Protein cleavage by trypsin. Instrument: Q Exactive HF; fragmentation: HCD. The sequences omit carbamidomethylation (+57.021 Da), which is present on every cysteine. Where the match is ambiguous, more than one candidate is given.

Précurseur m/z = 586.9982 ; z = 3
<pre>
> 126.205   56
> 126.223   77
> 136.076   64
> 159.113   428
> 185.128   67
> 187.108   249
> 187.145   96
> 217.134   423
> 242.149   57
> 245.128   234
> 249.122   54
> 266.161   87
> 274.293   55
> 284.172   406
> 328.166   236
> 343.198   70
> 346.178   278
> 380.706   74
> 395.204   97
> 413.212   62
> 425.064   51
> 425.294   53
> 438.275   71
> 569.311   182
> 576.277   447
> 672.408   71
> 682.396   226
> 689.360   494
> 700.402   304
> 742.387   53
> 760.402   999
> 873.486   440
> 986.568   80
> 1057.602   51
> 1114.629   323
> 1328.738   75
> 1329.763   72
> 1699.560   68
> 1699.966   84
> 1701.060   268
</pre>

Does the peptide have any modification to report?
None.

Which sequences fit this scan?
VSPFTLGALIALYEHK 99%

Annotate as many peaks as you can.
- 284.172: y2
- 413.212: y3
- 576.277: y4
- 689.360: y5
- 760.402: y6
- 380.706: y6++
- 873.486: y7
- 986.568: y8
- 1057.602: y9
- 1114.629: y10
- 1328.738: y12
- 187.108: b2
- 266.161: y2-H2O
- 395.204: y3-H2O
- 742.387: y6-H2O
- 159.113: a2
- 185.128: int AL
- 217.134: int PF-CO
- 242.149: int LGA
- 245.128: int PF
- 249.122: int FT
- 328.166: int PFT-H2O
- 343.198: int TLGA
- 346.178: int PFT
- 136.076: imm Y